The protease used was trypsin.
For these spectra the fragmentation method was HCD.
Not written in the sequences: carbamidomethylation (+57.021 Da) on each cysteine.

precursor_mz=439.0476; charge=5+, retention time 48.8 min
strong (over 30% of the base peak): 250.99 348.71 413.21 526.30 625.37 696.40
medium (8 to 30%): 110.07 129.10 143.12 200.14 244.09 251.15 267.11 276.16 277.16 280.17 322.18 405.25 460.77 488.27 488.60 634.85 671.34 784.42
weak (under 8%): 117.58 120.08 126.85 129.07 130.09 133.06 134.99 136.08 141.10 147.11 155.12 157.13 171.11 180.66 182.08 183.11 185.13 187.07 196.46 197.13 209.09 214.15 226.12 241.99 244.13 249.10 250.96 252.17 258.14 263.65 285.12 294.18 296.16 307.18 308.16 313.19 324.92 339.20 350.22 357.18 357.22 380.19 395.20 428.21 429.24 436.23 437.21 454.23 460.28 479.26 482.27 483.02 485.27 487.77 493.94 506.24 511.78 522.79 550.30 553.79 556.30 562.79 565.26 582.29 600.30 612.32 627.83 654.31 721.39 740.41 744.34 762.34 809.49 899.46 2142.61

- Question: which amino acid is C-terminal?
  That is lysine (K).

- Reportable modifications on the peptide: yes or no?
  No, none.

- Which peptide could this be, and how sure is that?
  #1 NIKDQLDKLGEQIAVIHEK - high

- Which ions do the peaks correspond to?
  147.11 = y1 +K | 276.16 = y2 +E | 413.21 = y3 +H | 526.30 = y4 +I | 263.65 = y4^2 | 625.37 = y5 +V | 313.19 = y5^2 | 696.40 = y6 +A | 348.71 = y6^2 | 809.49 = y7 +I | 405.25 = y7^2 | 740.41 = y13^2 | 493.94 = y13^3 | 129.10 = y1-H2O | 130.09 = y1-NH3 | 258.14 = y2-H2O | 395.20 = y3-H2O | 460.28 = y8-H2O^2 | 460.77 = y8-NH3^2 | 553.79 = y10-NH3^2 | 339.20 = b3-NH3 | 454.23 = b4-NH3 | 582.29 = b5-NH3 | 200.14 = a2 | 143.12 = internal LG-CO | 157.13 = internal IA-CO | 171.11 = internal LG | 185.13 = internal IA | 187.07 = internal GE | 244.09 = internal DQ | 244.13 = internal KD | 249.10 = internal HE-H2O | 251.15 = internal IH | 267.11 = internal HE | 357.18 = internal DQL | 357.22 = internal IKD | 380.19 = internal IHE | 428.21 = internal LGEQ | 479.26 = internal VIHE | 485.27 = internal IKDQ | 110.07 = imm H

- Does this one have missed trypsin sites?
  Total missed: 2 (after K3 and K8).

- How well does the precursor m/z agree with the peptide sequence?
  Theoretical m/z 439.0474; mass error +0.4 ppm.

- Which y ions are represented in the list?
  y1, y2, y3, y4, y5, y6, y7 and y13.

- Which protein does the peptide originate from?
  Utrophin (UTRN, P46939), residues 1912 to 1930.